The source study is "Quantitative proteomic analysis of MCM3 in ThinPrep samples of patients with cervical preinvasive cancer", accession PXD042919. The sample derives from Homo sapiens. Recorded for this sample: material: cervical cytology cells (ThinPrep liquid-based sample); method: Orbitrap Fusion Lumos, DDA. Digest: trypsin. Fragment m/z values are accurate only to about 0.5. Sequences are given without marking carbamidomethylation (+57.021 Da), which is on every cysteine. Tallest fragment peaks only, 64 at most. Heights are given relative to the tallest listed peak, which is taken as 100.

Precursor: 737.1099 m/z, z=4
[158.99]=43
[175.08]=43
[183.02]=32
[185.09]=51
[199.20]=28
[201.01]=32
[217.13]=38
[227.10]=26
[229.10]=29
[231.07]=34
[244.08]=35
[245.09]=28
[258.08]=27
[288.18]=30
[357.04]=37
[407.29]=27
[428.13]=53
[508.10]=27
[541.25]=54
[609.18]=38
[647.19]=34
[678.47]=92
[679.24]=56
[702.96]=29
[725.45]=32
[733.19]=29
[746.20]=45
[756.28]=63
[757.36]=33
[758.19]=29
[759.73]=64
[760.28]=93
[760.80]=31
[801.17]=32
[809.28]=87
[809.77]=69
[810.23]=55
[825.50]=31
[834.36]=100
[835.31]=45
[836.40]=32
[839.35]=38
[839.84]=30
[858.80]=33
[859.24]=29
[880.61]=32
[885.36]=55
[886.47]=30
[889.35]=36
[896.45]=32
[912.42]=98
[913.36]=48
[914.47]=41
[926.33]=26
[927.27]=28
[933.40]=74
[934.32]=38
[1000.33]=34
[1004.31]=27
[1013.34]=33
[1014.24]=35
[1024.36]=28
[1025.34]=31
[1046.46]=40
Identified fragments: y3+ 407.29, y4+ 508.10, y5+ 609.18, y6+ 756.28, y9+ 1013.34, b4+ 428.13, b5+ 541.25, b13++ 678.47, b14++ 760.28, b15++ 809.28, b16++ 858.80, y2-H2O+ 258.08, a2+ 185.09, y8+ or b8+ 912.42, y20++ or b20++ 1046.46, immonium W 158.99, y6+ M+1 757.36
First choice: DPSKIKWGDAGAEYVVESTGVFTTMEK
P(correct): 99%
PTMs: none
Chemical formula: C131H201N31O44S
Matched intensity: 33%
Organism: Homo sapiens
Residues the ladder does not order: D1-K4, K6-E13, E17-S18, T19-V21, M25-K27